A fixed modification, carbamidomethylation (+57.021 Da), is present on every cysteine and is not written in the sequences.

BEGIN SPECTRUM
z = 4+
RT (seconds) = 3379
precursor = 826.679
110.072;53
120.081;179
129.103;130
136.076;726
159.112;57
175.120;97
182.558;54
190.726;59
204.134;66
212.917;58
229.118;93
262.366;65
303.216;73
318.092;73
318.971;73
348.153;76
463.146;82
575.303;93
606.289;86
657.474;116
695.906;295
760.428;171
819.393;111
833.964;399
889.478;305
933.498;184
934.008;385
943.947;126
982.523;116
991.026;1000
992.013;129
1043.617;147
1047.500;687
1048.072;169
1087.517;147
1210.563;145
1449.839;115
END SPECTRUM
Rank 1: DDSYKPIVEYIDAQFEAYLQEELKIKR
Match probability: 90%
Chemical formula: C151H231N35O48
Species: Homo sapiens
Order not fixed by the main ion series: D1-S3, Y4-I7, V8-E9, A13-Q14, A17-L19, Q20-E22, L23-I25
Ion assignments:
ion	m/z
F immonium	120.081
Y immonium	136.076
y1	175.120
VE internal	229.118
y2	303.216
b3	318.092
FEA internal	348.153
b4-H2O	463.146
y5	657.474
y11(2+)	695.906
y12(2+)	760.428
b7	819.393
y13(2+)	833.964
y14-NH3(2+)	889.478
y15(2+)	933.498
y15(2+) 13C	934.008
y16-NH3(2+)	982.523
y16(2+)	991.026
y8	1043.617
b9	1047.500
b10	1210.563

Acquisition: Species sampled: Homo sapiens. Cleaved with trypsin. Frag. method: HCD.